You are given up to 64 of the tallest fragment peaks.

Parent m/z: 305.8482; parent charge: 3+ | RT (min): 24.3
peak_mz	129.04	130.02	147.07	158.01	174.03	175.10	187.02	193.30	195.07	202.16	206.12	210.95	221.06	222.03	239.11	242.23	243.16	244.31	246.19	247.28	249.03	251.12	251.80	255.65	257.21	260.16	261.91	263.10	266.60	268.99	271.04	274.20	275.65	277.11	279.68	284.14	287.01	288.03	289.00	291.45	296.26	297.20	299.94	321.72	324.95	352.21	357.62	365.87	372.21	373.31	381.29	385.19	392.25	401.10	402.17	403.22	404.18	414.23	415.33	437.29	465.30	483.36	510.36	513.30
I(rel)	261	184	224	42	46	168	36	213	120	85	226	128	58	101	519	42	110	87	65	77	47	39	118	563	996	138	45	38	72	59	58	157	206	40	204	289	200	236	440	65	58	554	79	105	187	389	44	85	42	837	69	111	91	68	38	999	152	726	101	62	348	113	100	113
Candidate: KGEVVEVR [99%]
PTMs: none
Calculated monoisotopic mass: 914.5185 Da
Backbone bonds with an ion: 5 of 7
Measured neutral mass: 914.523 Da
Residues the ladder does not order: K1-G2, E3-V4
Peak assignments: 175.10 y1 +R, 274.20 y2 +V, 403.22 y3 +E, 251.80 y4^2 +V, 365.87 y6^2 +EV, 414.23 b4, 513.30 b5 +V, 257.21 b5^2, 321.72 b6^2 +E, 297.20 b3-H2O, 385.19 y3-H2O or y7-H2O^2, 404.18 y3 M+1, 415.33 b4 M+1

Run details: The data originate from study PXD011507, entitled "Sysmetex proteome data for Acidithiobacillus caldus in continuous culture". The sample derives from Acidithiobacillus caldus. Acetone-precipitated proteins dissolved in urea/thiourea, reduced with DTT, alkylated with iodoacetamide, digested with LysC then trypsin, desalted on STAGE tips; nano-LC with a 180 min gradient, Orbitrap MS/MS, positive mode, data-dependent acquisition. Conditions of this sample: strain: DSM 8584; genome: GCF_000175575.2; setting: axenic continuous culture, 38 °C; medium: Mackintosh basal salt medium with 5 mM potassium tetrathionate, pH 2.0. The proteins were cleaved with trypsin. Fragment spectra were generated by CID and measured on LTQ Orbitrap Elite. Fragment tolerance: 0.5 m/z.